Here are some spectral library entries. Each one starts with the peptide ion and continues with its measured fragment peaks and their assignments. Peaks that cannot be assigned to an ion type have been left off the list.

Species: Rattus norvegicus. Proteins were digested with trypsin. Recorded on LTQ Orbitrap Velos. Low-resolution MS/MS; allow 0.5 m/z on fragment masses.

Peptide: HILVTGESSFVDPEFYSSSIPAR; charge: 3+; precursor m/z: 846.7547
• 343.23   37 <y3>
• 456.35   15 <y4>
• 457.41   2 <y4+i>
• 463.41   2 <b4>
• 543.43   5 <y5>
• 586.08   4 <b11^2>
• 627.58   9 <y11^2>
• 630.46   6 <y6>
• 631.41   2 <y6+i>
• 684.82   3 <y12^2>
• 717.43   10 <y7>
• 718.41   4 <y7+i>
• 829.82   9 <b15^2>
• 880.49   10 <y8>
• 881.67   2 <y8+i>
• 906.60   4 <b9-H2O>
• 907.57   2 <b9-H2O+i>
• 911.71   17 <b16^2>
• 955.31   9 <b17^2>
• 998.76   8 <b18^2>
• 1033.24   10 <b19-H2O^2>
• 1042.24   19 <b19^2>
• 1089.84   66 <b20-H2O^2>
• 1098.81   100 <b20^2>
• 1170.66   6 <b11>
• 1171.65   4 <b11+i>
• 1253.59   6 <y11>
• 1254.63   5 <y11+i>
• 1285.64   7 <b12>
• 1286.60   7 <b12+i>
Reliability: 0.99

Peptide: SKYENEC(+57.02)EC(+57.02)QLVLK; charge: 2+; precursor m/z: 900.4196
• 436.34   20 <y7-H2O^2>
• 472.31   29 <y4>
• 490.25   18 <b4-H2O>
• 508.38   22 <b4>
• 622.35   24 <b5>
• 734.35   16 <b6-NH3>
• 751.38   16 <b6>
• 760.51   30 <y6>
• 793.00   26 <y12^2>
• 889.62   29 <y7>
• 1040.52   22 <b8>
• 1049.56   79 <y8>
• 1050.58   33 <y8+i>
• 1178.68   31 <y9>
• 1179.68   21 <y9+i>
• 1292.53   82 <y10>
• 1293.53   44 <y10+i>
• 1328.43   18 <b10>
• 1421.54   47 <y11>
• 1422.39   18 <y11+i>
• 1441.44   35 <b11>
• 1442.44   19 <b11+i>
• 1540.21   100 <b12>
• 1541.27   43 <b12+i>
Reliability: 0.99

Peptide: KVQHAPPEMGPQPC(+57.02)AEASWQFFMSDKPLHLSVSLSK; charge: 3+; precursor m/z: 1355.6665
• 546.32   7 <b5-H2O>
• 564.44   18 <b5>
• 565.42   6 <b5+i>
• 733.51   4 <y7>
• 1018.62   5 <b9>
• 1080.54   8 <y10>
• 1208.77   28 <y11>
• 1209.76   11 <y11+i>
• 1300.60   11 <b12>
• 1313.44   19 <y35^3>
• 1323.74   5 <y12>
• 1328.29   4 <b23^2>
• 1383.38   11 <y24^2>
• 1410.76   6 <y13>
• 1429.51   26 <b25^2>
• 1493.58   11 <b26^2>
• 1495.65   4 <y26^2>
• 1524.19   8 <y27^2>
• 1654.51   6 <y29^2>
• 1723.42   7 <b30^2>
• 1742.50   28 <y31-H2O^2>
• 1751.28   100 <y31^2>
• 1787.03   26 <y32^2>
• 1855.68   16 <y33^2>
Reliability: 0.99